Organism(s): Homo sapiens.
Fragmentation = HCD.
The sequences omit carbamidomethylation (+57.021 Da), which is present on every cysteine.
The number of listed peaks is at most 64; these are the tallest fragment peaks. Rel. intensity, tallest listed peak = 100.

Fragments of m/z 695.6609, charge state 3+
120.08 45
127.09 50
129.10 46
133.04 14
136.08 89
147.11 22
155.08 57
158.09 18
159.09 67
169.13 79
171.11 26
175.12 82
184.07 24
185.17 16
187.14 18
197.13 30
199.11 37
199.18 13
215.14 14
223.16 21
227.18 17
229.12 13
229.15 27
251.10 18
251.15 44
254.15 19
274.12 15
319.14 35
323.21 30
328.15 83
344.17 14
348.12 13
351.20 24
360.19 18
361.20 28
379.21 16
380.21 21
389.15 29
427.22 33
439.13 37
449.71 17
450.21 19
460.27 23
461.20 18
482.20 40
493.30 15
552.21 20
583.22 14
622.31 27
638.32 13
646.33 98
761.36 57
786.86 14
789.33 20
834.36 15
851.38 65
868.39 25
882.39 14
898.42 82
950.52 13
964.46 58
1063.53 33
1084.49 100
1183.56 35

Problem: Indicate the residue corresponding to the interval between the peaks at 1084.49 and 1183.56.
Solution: For a gap of 99.07, the match is valine (V), with residue mass 99.07.

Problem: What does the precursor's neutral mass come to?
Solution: The calculation (m/z − 1.00728) × 3 returns 2083.961 Da.

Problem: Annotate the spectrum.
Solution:
y(8) 1084.49
y(5) 646.33
immonium Y 136.08
y(1) 175.12
y(7) 898.42
internal PV-CO 169.13
immonium W 159.09
b(2) 155.08
y(6) 761.36
a(2) 127.09
internal YDC 439.13
y(9) 1183.56
internal PV 197.13
a(4) 323.21
internal DCL 389.15
y(2) 361.20
b(4) 351.20
y(3) 460.27
b(7) 789.33
internal YDCL 552.21
y(7)++ 13C 450.21
internal GPV 254.15
y(1)-NH3 158.09
internal PVY 360.19
y(7)++ 449.71
internal CL 274.12
y(2)-NH3 344.17
immonium C(cam) 133.04
internal EV 229.12

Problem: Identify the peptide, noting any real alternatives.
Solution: PGPVYDCLVWHDGEVWR
Confidence in the match: confident